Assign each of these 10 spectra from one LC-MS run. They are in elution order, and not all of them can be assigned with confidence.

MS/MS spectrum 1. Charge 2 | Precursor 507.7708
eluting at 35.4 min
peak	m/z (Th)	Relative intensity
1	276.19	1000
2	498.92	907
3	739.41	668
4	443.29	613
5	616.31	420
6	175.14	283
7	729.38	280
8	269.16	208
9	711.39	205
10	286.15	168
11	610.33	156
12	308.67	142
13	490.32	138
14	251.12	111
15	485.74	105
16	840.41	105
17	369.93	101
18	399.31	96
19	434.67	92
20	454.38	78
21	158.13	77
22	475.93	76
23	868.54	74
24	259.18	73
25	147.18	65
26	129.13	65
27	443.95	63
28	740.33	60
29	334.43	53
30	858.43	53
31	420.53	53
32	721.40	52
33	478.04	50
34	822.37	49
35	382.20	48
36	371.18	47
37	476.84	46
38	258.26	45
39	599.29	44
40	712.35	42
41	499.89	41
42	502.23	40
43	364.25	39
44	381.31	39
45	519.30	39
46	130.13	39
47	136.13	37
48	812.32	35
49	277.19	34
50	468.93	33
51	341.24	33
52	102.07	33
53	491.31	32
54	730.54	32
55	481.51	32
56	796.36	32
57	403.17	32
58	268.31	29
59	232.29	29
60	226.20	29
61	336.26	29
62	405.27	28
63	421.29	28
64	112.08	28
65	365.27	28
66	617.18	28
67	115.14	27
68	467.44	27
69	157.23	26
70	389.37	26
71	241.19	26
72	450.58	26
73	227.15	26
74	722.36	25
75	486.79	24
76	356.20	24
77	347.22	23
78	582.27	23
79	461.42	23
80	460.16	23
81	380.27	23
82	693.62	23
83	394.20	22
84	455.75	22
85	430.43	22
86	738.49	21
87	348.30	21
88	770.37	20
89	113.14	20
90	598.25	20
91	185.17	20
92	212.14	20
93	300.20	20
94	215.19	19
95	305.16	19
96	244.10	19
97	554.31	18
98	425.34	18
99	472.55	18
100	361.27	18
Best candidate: ERLPNETR (secure, 99%)
Peak labels:
m/z 102.07: a1
m/z 158.13: y1-NH3
m/z 175.14: y1
m/z 251.12: y4-H2O++
m/z 259.18: y2-NH3
m/z 269.16: b2-NH3
m/z 276.19: y2
m/z 286.15: b2
m/z 308.67: y5++
m/z 381.31: b3-H2O
m/z 382.20: b3-NH3
m/z 399.31: b3
m/z 405.27: y3
m/z 443.29: y7++
m/z 498.92: prec-H2O++
m/z 502.23: y4-NH3
m/z 519.30: y4
m/z 598.25: y5-H2O
m/z 599.29: y5-NH3
m/z 610.33: b5
m/z 616.31: y5
m/z 617.18: y5 isotope
m/z 711.39: y6-H2O or a6
m/z 721.40: b6-H2O
m/z 729.38: y6
m/z 730.54: y6 isotope
m/z 739.41: b6
m/z 740.33: b6 isotope
m/z 822.37: b7-H2O
m/z 840.41: b7

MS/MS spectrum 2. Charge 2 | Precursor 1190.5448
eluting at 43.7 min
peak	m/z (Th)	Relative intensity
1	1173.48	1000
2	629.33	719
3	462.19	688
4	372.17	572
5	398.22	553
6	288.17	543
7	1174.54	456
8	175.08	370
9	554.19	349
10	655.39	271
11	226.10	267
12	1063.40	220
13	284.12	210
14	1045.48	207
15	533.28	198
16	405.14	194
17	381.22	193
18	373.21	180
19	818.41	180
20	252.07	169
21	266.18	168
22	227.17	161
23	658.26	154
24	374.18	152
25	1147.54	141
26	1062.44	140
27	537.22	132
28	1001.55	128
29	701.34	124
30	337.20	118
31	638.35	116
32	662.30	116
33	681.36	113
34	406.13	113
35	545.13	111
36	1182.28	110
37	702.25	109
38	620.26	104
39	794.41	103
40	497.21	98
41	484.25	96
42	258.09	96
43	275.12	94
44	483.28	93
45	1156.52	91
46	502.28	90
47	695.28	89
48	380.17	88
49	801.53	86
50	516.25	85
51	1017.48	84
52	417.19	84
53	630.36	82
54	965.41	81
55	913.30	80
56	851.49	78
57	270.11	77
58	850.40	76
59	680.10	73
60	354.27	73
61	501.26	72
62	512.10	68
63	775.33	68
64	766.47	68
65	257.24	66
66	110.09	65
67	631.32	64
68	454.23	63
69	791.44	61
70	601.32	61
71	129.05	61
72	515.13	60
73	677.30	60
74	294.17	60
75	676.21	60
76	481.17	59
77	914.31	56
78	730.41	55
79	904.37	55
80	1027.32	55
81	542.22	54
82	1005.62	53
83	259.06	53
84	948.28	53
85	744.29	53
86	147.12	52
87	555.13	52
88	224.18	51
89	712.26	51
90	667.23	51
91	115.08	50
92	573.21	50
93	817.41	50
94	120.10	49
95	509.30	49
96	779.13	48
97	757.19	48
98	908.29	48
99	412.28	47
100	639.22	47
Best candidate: C[Carbamidomethyl]PFC[Carbamidomethyl]DVAHGRPVAPDAEEPQK (probable, 90%)
Peak labels:
m/z 110.09: imm(H)
m/z 120.10: imm(F)
m/z 129.05: y1-H2O
m/z 147.12: y1
m/z 257.24: y2-H2O
m/z 258.09: b2
m/z 275.12: y2
m/z 354.27: y3-H2O
m/z 372.17: y3
m/z 373.21: y3 isotope
m/z 405.14: b3
m/z 483.28: y4-H2O
m/z 484.25: y4-NH3
m/z 501.26: y4
m/z 537.22: a4
m/z 662.30: b5-H2O
m/z 680.10: b5
m/z 701.34: y6
m/z 779.13: b6
m/z 801.53: y15++
m/z 850.40: b7
m/z 913.30: y8
m/z 914.31: y8 isotope

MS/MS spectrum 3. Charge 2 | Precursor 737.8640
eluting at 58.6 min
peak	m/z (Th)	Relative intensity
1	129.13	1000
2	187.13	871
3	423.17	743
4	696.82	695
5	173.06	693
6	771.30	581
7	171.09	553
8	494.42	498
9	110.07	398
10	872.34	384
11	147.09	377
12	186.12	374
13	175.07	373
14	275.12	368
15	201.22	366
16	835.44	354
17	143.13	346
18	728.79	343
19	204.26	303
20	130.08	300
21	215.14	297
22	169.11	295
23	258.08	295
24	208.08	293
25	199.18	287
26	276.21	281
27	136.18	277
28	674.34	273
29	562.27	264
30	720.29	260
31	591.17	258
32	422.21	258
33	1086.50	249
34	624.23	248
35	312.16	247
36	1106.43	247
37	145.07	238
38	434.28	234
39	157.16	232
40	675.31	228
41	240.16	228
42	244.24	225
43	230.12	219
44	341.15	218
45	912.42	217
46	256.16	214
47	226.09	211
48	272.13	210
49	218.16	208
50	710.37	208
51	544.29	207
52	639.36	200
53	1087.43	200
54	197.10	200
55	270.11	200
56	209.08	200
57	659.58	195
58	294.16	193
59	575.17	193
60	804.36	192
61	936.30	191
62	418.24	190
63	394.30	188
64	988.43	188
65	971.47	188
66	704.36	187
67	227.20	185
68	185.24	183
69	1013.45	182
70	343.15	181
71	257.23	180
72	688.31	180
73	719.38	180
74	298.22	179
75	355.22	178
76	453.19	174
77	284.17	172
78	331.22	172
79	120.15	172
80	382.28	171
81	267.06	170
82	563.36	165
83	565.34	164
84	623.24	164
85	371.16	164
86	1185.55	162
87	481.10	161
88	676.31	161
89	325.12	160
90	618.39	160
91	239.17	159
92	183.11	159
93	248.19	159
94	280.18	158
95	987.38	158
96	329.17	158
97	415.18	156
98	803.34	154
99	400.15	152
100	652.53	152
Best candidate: QPVDVTPVWM[Oxidation]MR (uncertain, 50%); else QPVDVTPVWMM[Oxidation]R (uncertain, 40%)
Same sequence; the site is what is uncertain.
Peak labels for the first candidate:
m/z 157.16: y1-H2O
m/z 175.07: y1
m/z 208.08: b2-H2O
m/z 226.09: b2
m/z 325.12: b3
m/z 418.24: y6++
m/z 422.21: b4-H2O
m/z 423.17: b4-NH3
m/z 453.19: y3
m/z 623.24: b6-NH3
m/z 639.36: y4
m/z 719.38: b7-H2O
m/z 720.29: y5-H2O or b7-NH3
m/z 728.79: prec-H2O++
m/z 835.44: y6
m/z 936.30: y7

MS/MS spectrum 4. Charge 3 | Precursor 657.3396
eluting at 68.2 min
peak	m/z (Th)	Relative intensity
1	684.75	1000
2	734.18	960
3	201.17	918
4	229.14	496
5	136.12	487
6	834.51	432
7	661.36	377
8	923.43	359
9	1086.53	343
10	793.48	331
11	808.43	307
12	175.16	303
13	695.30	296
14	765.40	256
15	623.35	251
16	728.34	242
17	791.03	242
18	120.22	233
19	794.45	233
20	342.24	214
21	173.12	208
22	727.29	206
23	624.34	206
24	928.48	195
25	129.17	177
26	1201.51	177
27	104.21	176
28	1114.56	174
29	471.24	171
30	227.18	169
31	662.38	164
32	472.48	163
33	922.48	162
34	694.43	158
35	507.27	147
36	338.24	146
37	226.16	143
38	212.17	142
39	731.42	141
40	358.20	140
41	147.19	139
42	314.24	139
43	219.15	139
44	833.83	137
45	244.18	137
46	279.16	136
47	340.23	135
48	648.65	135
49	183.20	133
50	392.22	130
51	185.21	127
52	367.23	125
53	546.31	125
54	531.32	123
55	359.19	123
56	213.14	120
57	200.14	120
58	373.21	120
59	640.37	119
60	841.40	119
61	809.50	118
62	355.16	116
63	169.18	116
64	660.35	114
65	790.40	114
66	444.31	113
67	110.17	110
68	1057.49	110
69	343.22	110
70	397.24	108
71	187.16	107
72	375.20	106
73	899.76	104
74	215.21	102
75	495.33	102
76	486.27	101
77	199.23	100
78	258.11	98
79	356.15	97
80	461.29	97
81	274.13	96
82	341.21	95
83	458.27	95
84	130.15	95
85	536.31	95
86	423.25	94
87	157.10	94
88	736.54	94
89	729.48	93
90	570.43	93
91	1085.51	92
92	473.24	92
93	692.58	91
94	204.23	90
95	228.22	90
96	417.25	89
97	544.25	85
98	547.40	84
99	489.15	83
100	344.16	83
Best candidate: GDMSLVGPRPIVSDELER (secure, 99%)
Peak labels:
m/z 104.21: imm(M)
m/z 157.10: y1-H2O
m/z 173.12: b2
m/z 175.16: y1
m/z 417.25: y3
m/z 486.27: b5-H2O
m/z 546.31: y4
m/z 660.35: b7
m/z 661.36: y5
m/z 662.38: y5 isotope
m/z 684.75: y12++
m/z 734.18: y13++
m/z 790.40: y14++
m/z 899.76: y16++
m/z 1057.49: y9

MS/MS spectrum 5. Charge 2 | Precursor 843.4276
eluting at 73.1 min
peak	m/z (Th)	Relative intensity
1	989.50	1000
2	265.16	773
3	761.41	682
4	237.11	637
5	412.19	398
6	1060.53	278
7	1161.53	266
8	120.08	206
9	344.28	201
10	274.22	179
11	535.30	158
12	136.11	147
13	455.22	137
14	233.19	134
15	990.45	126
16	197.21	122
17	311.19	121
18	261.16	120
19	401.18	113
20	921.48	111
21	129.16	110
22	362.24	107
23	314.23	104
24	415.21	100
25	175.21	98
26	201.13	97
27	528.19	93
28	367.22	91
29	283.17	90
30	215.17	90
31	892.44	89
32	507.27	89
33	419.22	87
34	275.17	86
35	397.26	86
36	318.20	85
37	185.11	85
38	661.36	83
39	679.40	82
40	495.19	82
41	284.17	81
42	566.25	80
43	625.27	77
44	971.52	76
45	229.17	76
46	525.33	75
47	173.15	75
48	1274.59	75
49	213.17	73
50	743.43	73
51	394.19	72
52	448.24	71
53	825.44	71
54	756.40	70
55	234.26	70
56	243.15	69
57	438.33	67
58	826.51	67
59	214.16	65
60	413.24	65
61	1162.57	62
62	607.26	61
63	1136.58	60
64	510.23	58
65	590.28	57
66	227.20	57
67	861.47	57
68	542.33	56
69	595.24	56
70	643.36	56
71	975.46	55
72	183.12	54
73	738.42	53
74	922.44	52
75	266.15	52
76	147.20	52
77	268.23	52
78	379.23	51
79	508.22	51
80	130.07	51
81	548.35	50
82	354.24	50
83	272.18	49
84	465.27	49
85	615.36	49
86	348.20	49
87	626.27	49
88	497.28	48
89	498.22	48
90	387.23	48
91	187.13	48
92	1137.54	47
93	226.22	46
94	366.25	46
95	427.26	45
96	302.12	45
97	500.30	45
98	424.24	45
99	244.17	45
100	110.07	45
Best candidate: TYFLTAPMPESTLSK (secure, 99%)
Peak labels:
m/z 120.08: imm(F)
m/z 129.16: y1-H2O
m/z 136.11: imm(Y)
m/z 147.20: y1
m/z 237.11: a2
m/z 265.16: b2
m/z 394.19: b3-H2O
m/z 412.19: b3
m/z 413.24: b3 isotope
m/z 448.24: y4
m/z 495.19: y9++
m/z 497.28: a4
m/z 507.27: b4-H2O
m/z 525.33: b4
m/z 535.30: y5
m/z 626.27: b5
m/z 679.40: b6-H2O
m/z 743.43: y7-H2O
m/z 761.41: y7
m/z 892.44: y8
m/z 971.52: y9-H2O
m/z 989.50: y9
m/z 990.45: y9 isotope
m/z 1060.53: y10
m/z 1161.53: y11
m/z 1162.57: y11 isotope
m/z 1274.59: y12

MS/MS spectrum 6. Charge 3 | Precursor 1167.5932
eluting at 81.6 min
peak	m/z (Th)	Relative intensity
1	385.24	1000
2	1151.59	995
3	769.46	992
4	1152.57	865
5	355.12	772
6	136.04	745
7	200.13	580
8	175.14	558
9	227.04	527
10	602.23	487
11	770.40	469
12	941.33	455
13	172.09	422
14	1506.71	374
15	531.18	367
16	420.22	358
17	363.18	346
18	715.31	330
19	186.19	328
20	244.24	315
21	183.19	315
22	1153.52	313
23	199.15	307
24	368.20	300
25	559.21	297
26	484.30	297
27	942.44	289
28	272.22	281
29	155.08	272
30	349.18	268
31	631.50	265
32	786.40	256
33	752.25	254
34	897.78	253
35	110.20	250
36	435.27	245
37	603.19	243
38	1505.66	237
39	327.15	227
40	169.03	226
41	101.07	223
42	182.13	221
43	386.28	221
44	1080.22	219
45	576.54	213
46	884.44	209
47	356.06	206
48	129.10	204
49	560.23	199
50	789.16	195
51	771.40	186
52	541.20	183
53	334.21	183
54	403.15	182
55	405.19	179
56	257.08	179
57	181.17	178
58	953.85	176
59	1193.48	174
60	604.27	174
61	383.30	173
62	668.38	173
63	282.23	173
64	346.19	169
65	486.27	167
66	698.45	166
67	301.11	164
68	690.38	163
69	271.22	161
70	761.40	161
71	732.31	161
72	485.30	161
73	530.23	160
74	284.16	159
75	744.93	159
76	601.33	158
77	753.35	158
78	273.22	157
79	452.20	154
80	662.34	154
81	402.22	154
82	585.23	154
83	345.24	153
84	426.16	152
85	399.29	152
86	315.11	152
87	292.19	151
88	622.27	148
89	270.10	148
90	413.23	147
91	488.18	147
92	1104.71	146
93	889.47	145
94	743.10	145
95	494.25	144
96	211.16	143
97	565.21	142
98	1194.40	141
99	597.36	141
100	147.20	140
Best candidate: QAYGQALAMYHGQTYQIAPEQPLGDATIVPIR (probable, 90%)
Peak labels:
m/z 101.07: a1
m/z 110.20: imm(H)
m/z 136.04: imm(Y)
m/z 172.09: a2
m/z 175.14: y1
m/z 182.13: b2-H2O or b3++
m/z 200.13: b2
m/z 271.22: y2-NH3
m/z 363.18: b3
m/z 368.20: y3-NH3
m/z 385.24: y3
m/z 386.28: y3 isotope
m/z 402.22: b4-H2O or b8++
m/z 403.15: b4-NH3
m/z 420.22: b4
m/z 484.30: y4
m/z 530.23: b5-H2O
m/z 531.18: b5-NH3
m/z 576.54: y11++
m/z 597.36: y5
m/z 602.23: b6-NH3
m/z 603.19: b6-NH3 isotope
m/z 698.45: y6
m/z 715.31: b7-NH3
m/z 732.31: b7
m/z 769.46: y7
m/z 770.40: y7 isotope
m/z 786.40: b8-NH3
m/z 789.16: y15++
m/z 884.44: y8
m/z 1151.59: y11
m/z 1152.57: y11 isotope

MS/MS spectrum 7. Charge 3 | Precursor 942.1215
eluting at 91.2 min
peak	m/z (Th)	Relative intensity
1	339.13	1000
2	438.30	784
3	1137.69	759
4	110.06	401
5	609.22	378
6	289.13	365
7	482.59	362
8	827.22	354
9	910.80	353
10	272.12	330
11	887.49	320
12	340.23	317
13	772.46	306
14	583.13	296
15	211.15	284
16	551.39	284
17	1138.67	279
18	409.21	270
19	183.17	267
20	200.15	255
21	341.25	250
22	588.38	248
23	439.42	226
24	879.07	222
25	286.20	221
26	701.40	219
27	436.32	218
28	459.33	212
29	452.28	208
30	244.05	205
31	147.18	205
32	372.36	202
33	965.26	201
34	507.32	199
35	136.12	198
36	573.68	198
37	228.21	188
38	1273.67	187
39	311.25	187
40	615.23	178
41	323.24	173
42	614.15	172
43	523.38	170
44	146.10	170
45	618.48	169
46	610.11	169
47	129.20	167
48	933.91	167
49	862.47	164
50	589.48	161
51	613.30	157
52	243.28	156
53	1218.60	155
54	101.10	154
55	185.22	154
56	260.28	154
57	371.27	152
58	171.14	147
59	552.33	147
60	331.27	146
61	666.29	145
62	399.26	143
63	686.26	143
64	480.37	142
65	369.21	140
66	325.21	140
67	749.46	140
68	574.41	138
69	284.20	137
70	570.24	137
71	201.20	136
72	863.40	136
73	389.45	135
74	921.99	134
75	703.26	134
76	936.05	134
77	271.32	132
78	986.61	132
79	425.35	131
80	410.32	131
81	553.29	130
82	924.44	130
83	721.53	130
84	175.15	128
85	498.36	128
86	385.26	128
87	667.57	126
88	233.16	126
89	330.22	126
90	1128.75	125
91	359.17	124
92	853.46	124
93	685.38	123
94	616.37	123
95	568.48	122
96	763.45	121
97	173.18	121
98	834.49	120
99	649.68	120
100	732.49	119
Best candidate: QC[Carbamidomethyl]IDDAAAHLSAVAQGDDVDAIEQAIK (secure, 99%)
Peak labels:
m/z 101.10: a1
m/z 110.06: imm(H)
m/z 147.18: y1
m/z 260.28: y2
m/z 272.12: b2-NH3
m/z 289.13: b2
m/z 331.27: y3
m/z 459.33: y4
m/z 588.38: y5
m/z 609.22: y11++
m/z 615.23: b5-NH3
m/z 686.26: b6-NH3
m/z 701.40: y6 or y13++
m/z 703.26: b6
m/z 772.46: y7
m/z 862.47: b17++
m/z 887.49: y8
m/z 921.99: y18++
m/z 986.61: y9
m/z 1273.67: y12

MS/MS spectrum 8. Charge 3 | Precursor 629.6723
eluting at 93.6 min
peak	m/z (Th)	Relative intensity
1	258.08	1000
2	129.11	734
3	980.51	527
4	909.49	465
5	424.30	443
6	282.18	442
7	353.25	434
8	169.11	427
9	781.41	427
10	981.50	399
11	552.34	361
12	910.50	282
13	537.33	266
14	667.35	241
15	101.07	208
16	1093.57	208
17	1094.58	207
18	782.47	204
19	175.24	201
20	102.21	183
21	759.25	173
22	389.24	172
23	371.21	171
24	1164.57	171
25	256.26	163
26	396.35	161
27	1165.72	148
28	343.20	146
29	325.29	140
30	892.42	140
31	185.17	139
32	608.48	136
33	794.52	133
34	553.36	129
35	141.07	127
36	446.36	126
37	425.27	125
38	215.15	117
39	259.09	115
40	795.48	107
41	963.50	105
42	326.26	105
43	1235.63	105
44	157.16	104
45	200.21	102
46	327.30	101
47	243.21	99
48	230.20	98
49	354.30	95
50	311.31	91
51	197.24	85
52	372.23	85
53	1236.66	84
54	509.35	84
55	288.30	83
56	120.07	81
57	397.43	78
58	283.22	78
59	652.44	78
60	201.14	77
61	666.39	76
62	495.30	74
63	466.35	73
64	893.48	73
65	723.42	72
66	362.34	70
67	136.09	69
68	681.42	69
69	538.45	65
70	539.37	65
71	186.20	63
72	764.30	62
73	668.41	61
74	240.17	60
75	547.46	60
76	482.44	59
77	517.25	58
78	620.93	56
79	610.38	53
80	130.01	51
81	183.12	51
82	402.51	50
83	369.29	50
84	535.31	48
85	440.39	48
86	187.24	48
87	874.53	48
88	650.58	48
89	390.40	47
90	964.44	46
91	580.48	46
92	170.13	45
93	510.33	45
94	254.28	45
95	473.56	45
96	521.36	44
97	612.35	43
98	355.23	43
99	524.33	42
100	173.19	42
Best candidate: GAEIPALAALAQNDYTIR (secure, 99%)
Peak labels:
m/z 101.07: a2
m/z 129.11: b2
m/z 136.09: imm(Y)
m/z 157.16: y1-H2O
m/z 175.24: y1
m/z 230.20: a3
m/z 240.17: b3-H2O
m/z 258.08: b3
m/z 288.30: y2
m/z 343.20: a4
m/z 371.21: b4
m/z 389.24: y3
m/z 390.40: y3 isotope
m/z 521.36: b6-H2O
m/z 535.31: y4-NH3
m/z 547.46: y9++
m/z 552.34: y4
m/z 553.36: y4 isotope
m/z 652.44: b7
m/z 667.35: y5
m/z 723.42: b8
m/z 759.25: y14++
m/z 781.41: y6
m/z 782.47: y6 isotope
m/z 794.52: b9
m/z 892.42: y7-NH3
m/z 893.48: y7-NH3 isotope
m/z 909.49: y7
m/z 910.50: y7 isotope
m/z 963.50: y8-NH3
m/z 964.44: y8-NH3 isotope
m/z 980.51: y8
m/z 981.50: y8 isotope
m/z 1093.57: y9
m/z 1164.57: y10
m/z 1165.72: y10 isotope
m/z 1235.63: y11
m/z 1236.66: y11 isotope

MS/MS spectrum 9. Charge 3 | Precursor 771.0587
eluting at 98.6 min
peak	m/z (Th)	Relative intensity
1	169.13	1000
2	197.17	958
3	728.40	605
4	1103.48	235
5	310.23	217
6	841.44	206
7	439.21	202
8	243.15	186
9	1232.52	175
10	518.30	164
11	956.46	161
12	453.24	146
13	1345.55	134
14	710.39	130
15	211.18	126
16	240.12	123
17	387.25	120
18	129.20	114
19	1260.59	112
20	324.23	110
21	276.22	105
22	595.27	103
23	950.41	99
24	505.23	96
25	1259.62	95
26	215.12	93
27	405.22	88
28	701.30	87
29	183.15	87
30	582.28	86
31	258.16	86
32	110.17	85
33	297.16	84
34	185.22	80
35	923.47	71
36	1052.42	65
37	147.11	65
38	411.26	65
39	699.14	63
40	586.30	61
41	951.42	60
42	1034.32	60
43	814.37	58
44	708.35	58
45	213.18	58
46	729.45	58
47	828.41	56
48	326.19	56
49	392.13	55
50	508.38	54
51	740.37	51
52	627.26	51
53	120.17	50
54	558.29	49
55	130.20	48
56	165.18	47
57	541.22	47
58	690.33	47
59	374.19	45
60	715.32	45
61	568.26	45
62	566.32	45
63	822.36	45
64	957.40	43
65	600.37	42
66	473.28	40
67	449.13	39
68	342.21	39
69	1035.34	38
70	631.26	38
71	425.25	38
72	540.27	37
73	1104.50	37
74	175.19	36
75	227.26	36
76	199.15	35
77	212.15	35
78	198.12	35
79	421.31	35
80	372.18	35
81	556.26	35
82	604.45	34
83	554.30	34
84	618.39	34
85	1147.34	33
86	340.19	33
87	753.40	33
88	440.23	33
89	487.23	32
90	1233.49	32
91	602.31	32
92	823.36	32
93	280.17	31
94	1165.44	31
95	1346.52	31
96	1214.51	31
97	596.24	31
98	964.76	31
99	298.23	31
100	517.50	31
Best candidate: [Gln->pyro-Glu]-QQGSTADMIHPIVPLIAYMSR (secure, 99%)
Peak labels:
m/z 110.17: imm(H)
m/z 175.19: y1
m/z 197.17: y3++
m/z 240.12: b2
m/z 243.15: b5++
m/z 297.16: b3
m/z 582.28: y10++
m/z 627.26: y5
m/z 728.40: y20-H2O+++ or y20-NH3+++
m/z 740.37: y6
m/z 950.41: y8
m/z 951.42: y8 isotope
m/z 1052.42: b10
m/z 1259.62: y11

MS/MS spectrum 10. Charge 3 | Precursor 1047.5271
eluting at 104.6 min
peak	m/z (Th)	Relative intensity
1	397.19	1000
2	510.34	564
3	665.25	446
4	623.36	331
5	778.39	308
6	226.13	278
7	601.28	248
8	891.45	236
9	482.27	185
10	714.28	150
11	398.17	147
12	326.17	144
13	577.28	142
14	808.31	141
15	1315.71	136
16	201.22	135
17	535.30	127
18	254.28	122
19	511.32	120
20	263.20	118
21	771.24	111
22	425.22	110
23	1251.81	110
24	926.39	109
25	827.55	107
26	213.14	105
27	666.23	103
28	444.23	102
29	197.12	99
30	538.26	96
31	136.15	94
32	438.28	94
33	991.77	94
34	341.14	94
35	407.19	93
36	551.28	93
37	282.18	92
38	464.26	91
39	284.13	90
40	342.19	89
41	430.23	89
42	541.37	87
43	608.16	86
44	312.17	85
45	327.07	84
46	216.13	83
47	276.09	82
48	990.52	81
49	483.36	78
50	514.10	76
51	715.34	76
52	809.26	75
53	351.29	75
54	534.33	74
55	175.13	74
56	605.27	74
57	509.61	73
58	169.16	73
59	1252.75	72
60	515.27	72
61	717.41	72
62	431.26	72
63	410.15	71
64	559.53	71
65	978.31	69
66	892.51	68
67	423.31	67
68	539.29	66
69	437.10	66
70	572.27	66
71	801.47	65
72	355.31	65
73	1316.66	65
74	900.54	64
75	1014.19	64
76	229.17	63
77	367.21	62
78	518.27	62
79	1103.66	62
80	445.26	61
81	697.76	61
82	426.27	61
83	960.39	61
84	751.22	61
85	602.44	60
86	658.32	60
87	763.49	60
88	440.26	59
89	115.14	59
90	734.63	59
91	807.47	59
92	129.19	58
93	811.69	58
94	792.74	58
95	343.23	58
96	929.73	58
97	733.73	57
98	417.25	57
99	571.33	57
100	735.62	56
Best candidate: [Gln->pyro-Glu]-QGIDLIQGYDASQLDPQPDLVIIGNAM[Oxidation]TR (secure, 99%)
Peak labels:
m/z 136.15: imm(Y)
m/z 169.16: b2
m/z 175.13: y1
m/z 276.09: y2
m/z 282.18: b3
m/z 312.17: b6++
m/z 397.19: b4
m/z 398.17: b4 isotope
m/z 423.31: y3
m/z 482.27: a5
m/z 510.34: b5
m/z 511.32: b5 isotope
m/z 608.16: y5
m/z 623.36: b6
m/z 658.32: y12++
m/z 665.25: y6
m/z 666.23: y6 isotope
m/z 771.24: y14++
m/z 778.39: y7
m/z 808.31: b8
m/z 809.26: b8 isotope
m/z 891.45: y8
m/z 892.51: y8 isotope
m/z 990.52: y9
m/z 1103.66: y10
m/z 1315.71: y12
m/z 1316.66: y12 isotope

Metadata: Species: Salmonella phage SPN3US. The sample: material: cells; medium: M9CA medium with glucose. Proteins were cut into peptides with trypsin. These spectra were measured on Orbitrap Fusion Lumos. Fragment m/z values are accurate only to about 0.5.